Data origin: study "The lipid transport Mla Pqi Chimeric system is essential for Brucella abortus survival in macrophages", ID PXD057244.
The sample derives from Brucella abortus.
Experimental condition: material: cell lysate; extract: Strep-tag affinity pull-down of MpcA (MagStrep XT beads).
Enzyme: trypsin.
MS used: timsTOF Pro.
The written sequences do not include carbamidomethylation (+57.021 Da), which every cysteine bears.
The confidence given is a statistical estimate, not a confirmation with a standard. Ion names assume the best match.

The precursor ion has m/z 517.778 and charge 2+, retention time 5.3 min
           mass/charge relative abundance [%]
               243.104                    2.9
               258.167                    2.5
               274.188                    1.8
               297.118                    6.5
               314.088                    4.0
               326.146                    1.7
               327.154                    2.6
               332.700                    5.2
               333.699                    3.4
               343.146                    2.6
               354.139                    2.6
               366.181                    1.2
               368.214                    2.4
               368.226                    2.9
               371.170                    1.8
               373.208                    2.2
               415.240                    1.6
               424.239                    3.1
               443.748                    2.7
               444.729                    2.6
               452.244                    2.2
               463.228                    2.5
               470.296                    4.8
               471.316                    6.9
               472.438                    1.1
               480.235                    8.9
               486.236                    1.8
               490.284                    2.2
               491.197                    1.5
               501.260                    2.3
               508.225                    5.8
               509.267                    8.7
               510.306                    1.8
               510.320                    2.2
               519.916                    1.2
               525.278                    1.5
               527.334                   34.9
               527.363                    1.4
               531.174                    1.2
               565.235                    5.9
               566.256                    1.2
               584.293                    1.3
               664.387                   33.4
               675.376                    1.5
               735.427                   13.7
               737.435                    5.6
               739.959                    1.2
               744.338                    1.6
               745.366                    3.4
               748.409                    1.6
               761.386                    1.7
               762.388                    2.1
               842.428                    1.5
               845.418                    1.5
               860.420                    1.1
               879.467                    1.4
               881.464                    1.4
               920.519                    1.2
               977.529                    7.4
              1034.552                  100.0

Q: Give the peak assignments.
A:
274.188 → y2 +VR
527.334 → y5 +GPV
664.387 → y6 +H
332.700 → y6^2
735.427 → y7 +A
368.214 → y7^2
920.519 → y9 +GQ
977.529 → y10 +G
371.170 → b5
508.225 → b6 +H
860.420 → b10
510.306 → y5-17
452.244 → y9-17^2
354.139 → b5-17
491.197 → b6-17
744.338 → b9-17
842.428 → b10-18
480.235 → a6
509.267 → precursor-17^2
1034.552 → precursor

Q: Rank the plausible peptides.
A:
1. GGGQAHGPVVR (99%)

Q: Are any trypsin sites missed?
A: None present.

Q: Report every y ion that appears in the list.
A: y2, y5, y6, y7, y9 and y10.